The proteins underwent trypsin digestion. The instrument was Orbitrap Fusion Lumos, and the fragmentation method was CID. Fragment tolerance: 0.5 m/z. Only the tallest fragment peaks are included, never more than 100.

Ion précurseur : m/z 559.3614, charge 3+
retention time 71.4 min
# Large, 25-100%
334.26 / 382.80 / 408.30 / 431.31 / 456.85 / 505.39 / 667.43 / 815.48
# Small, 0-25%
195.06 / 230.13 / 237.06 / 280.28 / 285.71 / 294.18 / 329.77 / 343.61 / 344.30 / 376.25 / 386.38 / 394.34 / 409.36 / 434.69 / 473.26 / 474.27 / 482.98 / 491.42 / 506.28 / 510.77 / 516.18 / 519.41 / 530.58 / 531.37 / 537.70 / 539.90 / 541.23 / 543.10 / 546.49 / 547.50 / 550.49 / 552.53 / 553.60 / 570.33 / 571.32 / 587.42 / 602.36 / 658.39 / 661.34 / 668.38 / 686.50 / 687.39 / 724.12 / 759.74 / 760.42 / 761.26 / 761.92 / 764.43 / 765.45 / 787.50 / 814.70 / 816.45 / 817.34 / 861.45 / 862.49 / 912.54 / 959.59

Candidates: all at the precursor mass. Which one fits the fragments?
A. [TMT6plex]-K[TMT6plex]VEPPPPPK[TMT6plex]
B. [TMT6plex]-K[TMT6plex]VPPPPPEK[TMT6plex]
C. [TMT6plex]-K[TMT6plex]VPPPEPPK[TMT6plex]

A = [TMT6plex]-K[TMT6plex]VEPPPPPK[TMT6plex]. Tally of matched b and y ions: 22 for A, 8 for B and 11 for C.

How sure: near certain, 99%
Identified fragments:
y3(2+)	285.71
b1(2+)	294.18
y4(2+)	334.26
b2(2+)	343.61
y1	376.25
y5(2+)	382.80
b3(2+)	408.30
y6(2+)	431.31
b4(2+)	456.85
y2	473.26
y2 isotope	474.27
b5(2+)	505.39
y3	570.33
y3 isotope	571.32
b1	587.42
y4	667.43
y4 isotope	668.38
b2	686.50
b2 isotope	687.39
y5	764.43
y5 isotope	765.45
a3	787.50
b3	815.48
b3 isotope	816.45
y6	861.45
y6 isotope	862.49
b4	912.54